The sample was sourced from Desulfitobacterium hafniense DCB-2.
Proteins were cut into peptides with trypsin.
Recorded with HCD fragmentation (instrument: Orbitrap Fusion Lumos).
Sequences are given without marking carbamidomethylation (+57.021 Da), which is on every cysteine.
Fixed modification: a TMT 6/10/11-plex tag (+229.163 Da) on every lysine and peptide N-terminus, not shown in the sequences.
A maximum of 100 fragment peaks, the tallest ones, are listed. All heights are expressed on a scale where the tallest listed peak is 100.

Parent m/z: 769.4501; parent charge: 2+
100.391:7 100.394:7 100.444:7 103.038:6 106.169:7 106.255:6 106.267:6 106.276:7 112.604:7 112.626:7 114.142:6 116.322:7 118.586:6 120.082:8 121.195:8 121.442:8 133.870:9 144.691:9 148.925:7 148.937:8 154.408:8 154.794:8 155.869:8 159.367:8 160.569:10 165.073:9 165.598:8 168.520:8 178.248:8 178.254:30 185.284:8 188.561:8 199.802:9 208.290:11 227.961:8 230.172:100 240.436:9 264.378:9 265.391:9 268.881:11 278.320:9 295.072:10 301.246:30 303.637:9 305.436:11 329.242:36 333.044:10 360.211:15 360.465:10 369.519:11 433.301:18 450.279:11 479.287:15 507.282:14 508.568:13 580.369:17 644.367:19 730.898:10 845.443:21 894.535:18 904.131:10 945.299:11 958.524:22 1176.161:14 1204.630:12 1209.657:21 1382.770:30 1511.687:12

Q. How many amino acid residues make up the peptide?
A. 9 residues.

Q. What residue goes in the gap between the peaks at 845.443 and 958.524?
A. Measured gap 113.081 versus residue mass 113.084: a match to leucine or isoleucine (L/I).

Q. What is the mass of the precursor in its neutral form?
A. (m/z − 1.00728) × 2 = 1536.886 Da.

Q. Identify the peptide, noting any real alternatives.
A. VWESNIFGK
Reliability: 0.98
Runners-up: nothing close

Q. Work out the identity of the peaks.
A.
433.301 → y2
580.369 → y3
894.535 → y6
1209.657 → y8
329.242 → b1
644.367 → b3
845.443 → b5
958.524 → b6
301.246 → a1
120.082 → Imm-F
230.172 → whole tag

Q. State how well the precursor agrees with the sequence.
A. The m/z should be 769.4426 in theory, so the error is +9.8 ppm.

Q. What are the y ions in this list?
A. y2, y3, y6 and y8.

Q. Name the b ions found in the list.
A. b1, b3, b5 and b6.